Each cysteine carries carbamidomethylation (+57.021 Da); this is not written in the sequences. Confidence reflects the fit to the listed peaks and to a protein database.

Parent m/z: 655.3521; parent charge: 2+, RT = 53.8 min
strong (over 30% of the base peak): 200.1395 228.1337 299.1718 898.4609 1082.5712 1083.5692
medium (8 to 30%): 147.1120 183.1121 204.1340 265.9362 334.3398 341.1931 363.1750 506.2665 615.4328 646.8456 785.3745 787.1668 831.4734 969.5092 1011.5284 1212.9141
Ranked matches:
1. NIAIIAHVDHGK plus a sodium ion in place of a proton (+21.982 Da), site not determined (0.90)
Observed mass: 1308.690 Da
Matched peaks: a2 (200.1395) | y8 (898.4609) | y10 13C (1083.5692) | y10 (1082.5712) | b3 (299.1718) | b2 (228.1337) | b9 (969.5092) | y7 (785.3745) | y9 (1011.5284) | parent-NH3++ (646.8456) | y3 (341.1931) | y9++ (506.2665) | y2 (204.1340) | y1 (147.1120)

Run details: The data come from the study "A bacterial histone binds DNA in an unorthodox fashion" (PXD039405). Conditions of this sample: organism: Bdellovibrio bacteriovorus; material: cells; extract: whole cell extract; method: Q Exactive, HCD, 120 min gradient. Proteolysis was carried out with trypsin. The fragmentation method was HCD.